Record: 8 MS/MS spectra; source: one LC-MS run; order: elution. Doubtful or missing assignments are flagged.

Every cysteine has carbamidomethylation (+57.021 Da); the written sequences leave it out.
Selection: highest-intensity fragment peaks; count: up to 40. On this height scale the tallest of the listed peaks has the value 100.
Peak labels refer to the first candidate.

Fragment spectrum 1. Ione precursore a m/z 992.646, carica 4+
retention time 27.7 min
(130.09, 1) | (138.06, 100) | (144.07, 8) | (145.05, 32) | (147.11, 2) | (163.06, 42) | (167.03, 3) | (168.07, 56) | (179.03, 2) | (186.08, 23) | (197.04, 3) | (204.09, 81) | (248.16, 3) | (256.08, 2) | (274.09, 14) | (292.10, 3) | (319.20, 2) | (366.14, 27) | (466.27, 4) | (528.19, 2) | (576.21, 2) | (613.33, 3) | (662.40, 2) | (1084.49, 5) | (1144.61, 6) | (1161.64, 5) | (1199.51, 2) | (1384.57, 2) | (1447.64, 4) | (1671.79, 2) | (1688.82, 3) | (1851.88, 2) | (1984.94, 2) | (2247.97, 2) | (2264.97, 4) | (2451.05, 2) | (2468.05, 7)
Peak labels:
* 147.11 = y1
* 248.16 = y2
* 319.20 = y3
* 466.27 = y4
* 613.33 = y5
* 1084.49 = y9
* 1199.51 = y10
* 1447.64 = y12
* 576.21 = b5
* 130.09 = y1-NH3
* 138.06 = ox HexNAc fragment
* 144.07 = ox HexNAc fragment
* 168.07 = ox HexNAc-2H2O
* 186.08 = ox HexNAc-H2O
* 204.09 = ox HexNAc
* 366.14 = ox HexHexNAc
* 528.19 = ox Hex2HexNAc
* 2264.97 = Y0
* 2468.05 = Y1
Suggested sequence: VCSNDNKTFDSSCHFFATK with an N-glycan of about 1703 Da, composition not settled (0.90)

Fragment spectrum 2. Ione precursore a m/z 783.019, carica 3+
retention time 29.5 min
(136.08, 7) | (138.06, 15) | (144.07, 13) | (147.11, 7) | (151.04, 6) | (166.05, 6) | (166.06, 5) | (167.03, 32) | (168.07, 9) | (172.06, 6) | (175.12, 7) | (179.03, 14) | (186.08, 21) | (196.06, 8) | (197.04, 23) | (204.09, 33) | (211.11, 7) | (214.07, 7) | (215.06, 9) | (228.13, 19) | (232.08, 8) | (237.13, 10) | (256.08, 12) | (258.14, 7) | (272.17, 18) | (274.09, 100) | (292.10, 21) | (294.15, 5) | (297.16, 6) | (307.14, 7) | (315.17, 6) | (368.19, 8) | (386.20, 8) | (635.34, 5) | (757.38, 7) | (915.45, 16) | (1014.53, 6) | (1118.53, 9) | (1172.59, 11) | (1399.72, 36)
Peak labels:
* 175.12 = y1
* 272.17 = y2
* 757.38 = y7
* 915.45 = y9
* 1014.53 = y10
* 1172.59 = y12
* 228.13 = b2
* 315.17 = b3
* 386.20 = b4
* 211.11 = b2-NH3
* 297.16 = b3-H2O
* 368.19 = b4-H2O
* 138.06 = ox HexNAc fragment
* 144.07 = ox HexNAc fragment
* 168.07 = ox HexNAc-2H2O
* 186.08 = ox HexNAc-H2O
* 204.09 = ox HexNAc
* 274.09 = ox NeuAc-H2O
* 292.10 = ox NeuAc
* 1399.72 = Y0
* 258.14 = SAV internal
Suggested sequence: VQSAVGTGPTTEPR with O-linked sugar of composition HexNAc1Hex1NeuAc2 (+947.323 Da); the site is not settled (0.90)

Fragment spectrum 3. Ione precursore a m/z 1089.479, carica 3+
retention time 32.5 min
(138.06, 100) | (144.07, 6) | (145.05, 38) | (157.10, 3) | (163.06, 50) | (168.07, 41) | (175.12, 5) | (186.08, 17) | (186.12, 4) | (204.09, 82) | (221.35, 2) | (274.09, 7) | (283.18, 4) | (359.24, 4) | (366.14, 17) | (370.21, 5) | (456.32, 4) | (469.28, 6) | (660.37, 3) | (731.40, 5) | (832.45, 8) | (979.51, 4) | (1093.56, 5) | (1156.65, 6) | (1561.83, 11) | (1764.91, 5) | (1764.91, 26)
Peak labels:
* 175.12 = y1
* 359.24 = y3
* 660.37 = y6
* 731.40 = y7
* 832.45 = y8
* 979.51 = y9
* 1093.56 = y10
* 370.21 = b4
* 469.28 = b5
* 157.10 = a2
* 138.06 = ox HexNAc fragment
* 144.07 = ox HexNAc fragment
* 168.07 = ox HexNAc-2H2O
* 186.08 = ox HexNAc-H2O
* 204.09 = ox HexNAc
* 366.14 = ox HexHexNAc
* 1561.83 = Y0
* 1764.91 = Y1
* 186.12 = GK internal
* 283.18 = PGK internal
Suggested sequence: SPGKVN(HexNAc2Hex8)FTATAEALR selected as M+2 (0.90)
PTMs: an N-glycan of composition HexNAc2Hex8 on N6 | Intensity explained: 76%

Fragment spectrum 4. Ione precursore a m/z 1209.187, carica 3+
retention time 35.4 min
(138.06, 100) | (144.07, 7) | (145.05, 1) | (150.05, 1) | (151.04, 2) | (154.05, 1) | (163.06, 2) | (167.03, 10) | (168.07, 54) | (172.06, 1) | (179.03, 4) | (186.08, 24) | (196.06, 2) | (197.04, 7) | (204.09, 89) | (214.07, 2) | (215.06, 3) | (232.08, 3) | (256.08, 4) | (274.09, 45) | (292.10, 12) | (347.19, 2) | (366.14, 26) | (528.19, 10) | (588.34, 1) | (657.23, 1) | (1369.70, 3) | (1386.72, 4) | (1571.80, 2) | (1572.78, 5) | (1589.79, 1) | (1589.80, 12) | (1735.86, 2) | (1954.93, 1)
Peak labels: -
Suggested sequence: unidentified

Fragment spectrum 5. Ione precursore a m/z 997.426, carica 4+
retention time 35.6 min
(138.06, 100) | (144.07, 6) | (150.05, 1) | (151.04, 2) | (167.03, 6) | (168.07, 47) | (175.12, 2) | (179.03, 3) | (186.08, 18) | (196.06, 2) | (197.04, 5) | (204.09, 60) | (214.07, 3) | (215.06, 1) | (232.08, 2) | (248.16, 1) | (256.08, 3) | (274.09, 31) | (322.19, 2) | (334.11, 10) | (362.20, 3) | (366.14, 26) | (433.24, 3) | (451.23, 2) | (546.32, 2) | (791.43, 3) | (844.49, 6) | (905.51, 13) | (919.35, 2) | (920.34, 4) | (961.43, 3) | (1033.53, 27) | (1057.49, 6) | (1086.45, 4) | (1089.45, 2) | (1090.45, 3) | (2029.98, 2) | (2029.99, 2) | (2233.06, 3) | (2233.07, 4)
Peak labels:
* 248.16 = y2
* 362.20 = y3
* 433.24 = y4
* 546.32 = y5
* 791.43 = y8
* 138.06 = ox HexNAc fragment
* 144.07 = ox HexNAc fragment
* 168.07 = ox HexNAc-2H2O
* 186.08 = ox HexNAc-H2O
* 204.09 = ox HexNAc
* 366.14 = ox HexHexNAc
* 2029.99 = Y0
* 2233.06 = Y1
Suggested sequence: VKDFNCTTSSVSSALANTK with an N-glycan of about 1956 Da, composition not settled, taking the precursor as the M+1 isotope peak (0.90)

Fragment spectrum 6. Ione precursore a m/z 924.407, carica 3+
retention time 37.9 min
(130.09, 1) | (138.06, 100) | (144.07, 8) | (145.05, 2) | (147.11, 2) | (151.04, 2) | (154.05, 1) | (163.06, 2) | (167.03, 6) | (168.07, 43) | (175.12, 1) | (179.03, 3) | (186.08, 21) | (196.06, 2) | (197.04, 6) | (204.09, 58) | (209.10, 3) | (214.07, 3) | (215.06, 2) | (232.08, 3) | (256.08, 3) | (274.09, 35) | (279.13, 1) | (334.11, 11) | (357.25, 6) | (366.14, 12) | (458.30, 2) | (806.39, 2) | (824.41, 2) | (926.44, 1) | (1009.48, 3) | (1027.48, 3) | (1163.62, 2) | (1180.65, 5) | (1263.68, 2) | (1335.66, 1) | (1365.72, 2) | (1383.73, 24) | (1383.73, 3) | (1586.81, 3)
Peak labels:
* 147.11 = y1
* 357.25 = y3
* 458.30 = y4
* 209.10 = b2
* 824.41 = b7
* 130.09 = y1-NH3
* 806.39 = b7-H2O
* 138.06 = ox HexNAc fragment
* 144.07 = ox HexNAc fragment
* 168.07 = ox HexNAc-2H2O
* 186.08 = ox HexNAc-H2O
* 204.09 = ox HexNAc
* 274.09 = ox NeuAc-H2O
* 366.14 = ox HexHexNAc
* 1180.65 = Y0
* 1383.73 = Y1
* 1586.81 = Y2
Suggested sequence: HANWTLTPLK carrying about 1590 Da of N-glycan of unsettled composition, taking the precursor as the M+1 isotope peak (0.90)

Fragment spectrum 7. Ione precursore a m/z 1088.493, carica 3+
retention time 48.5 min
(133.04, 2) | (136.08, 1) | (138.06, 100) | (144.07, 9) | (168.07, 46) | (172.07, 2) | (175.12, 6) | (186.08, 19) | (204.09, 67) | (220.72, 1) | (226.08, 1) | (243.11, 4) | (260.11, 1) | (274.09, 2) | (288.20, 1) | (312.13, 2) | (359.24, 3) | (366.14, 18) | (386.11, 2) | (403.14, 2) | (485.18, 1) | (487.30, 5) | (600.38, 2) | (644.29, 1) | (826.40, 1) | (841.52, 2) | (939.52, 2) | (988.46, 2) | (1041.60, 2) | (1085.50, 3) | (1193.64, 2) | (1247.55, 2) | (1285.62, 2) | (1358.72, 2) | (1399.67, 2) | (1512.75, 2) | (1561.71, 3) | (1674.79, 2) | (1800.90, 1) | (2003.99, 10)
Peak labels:
* 175.12 = y1
* 288.20 = y2
* 359.24 = y3
* 487.30 = y4
* 600.38 = y5
* 841.52 = y7
* 1041.60 = y9
* 1358.72 = y12
* 138.06 = ox HexNAc fragment
* 144.07 = ox HexNAc fragment
* 168.07 = ox HexNAc-2H2O
* 186.08 = ox HexNAc-H2O
* 204.09 = ox HexNAc
* 366.14 = ox HexHexNAc
* 1800.90 = Y0
* 2003.99 = Y1
* 243.11 = NQ internal
Suggested sequence: AEN(HexNAc4Hex4)QTSEAEQLIQAIR selected as M+2 (0.90)
PTMs: an N-glycan of composition HexNAc4Hex4 on N3 | Intensity explained: 88%

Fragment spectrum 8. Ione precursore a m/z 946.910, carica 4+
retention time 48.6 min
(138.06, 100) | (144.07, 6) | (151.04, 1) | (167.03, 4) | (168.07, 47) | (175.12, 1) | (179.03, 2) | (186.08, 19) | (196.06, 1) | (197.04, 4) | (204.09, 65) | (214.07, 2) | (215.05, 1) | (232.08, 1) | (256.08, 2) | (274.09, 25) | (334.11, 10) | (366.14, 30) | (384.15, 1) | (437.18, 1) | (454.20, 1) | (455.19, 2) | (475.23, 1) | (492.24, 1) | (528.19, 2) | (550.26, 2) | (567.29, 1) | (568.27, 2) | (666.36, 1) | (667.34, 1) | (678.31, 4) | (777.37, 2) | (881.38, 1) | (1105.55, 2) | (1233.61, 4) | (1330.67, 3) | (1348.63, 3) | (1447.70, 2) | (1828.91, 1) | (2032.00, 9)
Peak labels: -
Suggested sequence: none found

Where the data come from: The material is from Equus caballus. The study profiles the equine synovial fluid proteome to find protein markers that separate septic from non-septic joint disease, and osteoarthritis from osteochondrosis. Synovial fluid from clinically diagnosed horses and from healthy abattoir joints was compared by label-free quantitative proteomics. The runs here cover the healthy, osteoarthritis and osteochondrosis groups. Sample details: material: synovial fluid; health: osteoarthritis; extract: ProteoMiner low-abundance protein enrichment, on-bead tryptic digest. Cleaved with trypsin. The instrument in this experiment was Q Exactive.